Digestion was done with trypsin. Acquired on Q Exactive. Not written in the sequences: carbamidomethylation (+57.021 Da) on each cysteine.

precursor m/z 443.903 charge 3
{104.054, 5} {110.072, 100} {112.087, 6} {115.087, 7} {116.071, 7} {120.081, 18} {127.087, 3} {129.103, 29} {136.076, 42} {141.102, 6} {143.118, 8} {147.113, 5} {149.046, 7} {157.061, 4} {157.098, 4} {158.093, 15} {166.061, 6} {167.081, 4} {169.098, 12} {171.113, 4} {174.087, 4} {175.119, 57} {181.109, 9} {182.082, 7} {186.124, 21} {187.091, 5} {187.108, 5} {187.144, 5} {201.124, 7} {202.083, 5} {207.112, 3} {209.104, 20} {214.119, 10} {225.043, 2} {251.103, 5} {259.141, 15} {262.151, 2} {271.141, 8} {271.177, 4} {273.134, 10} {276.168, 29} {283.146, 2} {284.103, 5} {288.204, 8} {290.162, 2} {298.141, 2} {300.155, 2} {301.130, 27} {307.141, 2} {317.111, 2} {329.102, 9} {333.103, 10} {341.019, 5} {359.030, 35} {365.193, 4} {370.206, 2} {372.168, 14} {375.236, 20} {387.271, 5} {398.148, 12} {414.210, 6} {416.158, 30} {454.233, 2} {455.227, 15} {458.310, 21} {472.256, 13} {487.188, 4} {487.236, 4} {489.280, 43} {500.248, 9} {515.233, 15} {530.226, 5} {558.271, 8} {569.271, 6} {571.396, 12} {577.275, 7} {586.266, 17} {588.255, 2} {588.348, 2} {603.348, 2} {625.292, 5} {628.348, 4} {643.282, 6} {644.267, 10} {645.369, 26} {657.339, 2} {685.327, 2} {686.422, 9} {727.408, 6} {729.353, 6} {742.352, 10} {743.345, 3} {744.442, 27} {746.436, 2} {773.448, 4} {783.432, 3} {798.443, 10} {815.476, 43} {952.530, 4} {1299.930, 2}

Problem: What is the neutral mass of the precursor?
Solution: Using (m/z − 1.00728) × 3, the mass is 1328.687 Da.

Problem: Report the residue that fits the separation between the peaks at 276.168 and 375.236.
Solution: The gap comes to 99.068. The residue that fits is valine (V), residue mass 99.068.

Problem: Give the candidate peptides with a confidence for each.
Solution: VDYHAVGVNVTR (confidence 99%)

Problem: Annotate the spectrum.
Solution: immonium H = 110.072, immonium R-NH3 = 112.087, VG-CO internal = 129.103, immonium Y = 136.076, AV-CO internal = 143.118, VG internal = 157.098, y1-NH3 = 158.093, AV internal = 171.113, y1 = 175.119, HA-CO internal = 181.109, VN-CO internal = 186.124, a2 = 187.108, VT internal = 201.124, HA internal = 209.104, VN internal = 214.119, y2-NH3 = 259.141, GVN internal = 271.141, YH-CO internal = 273.134, y2 = 276.168, YH internal = 301.130, HAVG internal = 365.193, YHA internal = 372.168, y3 = 375.236, DYH internal = 416.158, y4-NH3 = 472.256, y4 = 489.280, b4 = 515.233, a5 = 558.271, b5 = 586.266, y5 = 588.348, y6-NH3 = 628.348, y6 = 645.369, a6 = 657.339, b6 = 685.327, y7-NH3 = 727.408, b7 = 742.352, y7 = 744.442, y8-NH3 = 798.443, y8 = 815.476, y9 = 952.530
Probably co-isolated: NSDIAVLR/2 at m/z 444.25, with b2 = 202.083, y2 = 288.204, b3 = 317.111, y3 = 387.271, y4 = 458.310, y5 = 571.396, y6 = 686.422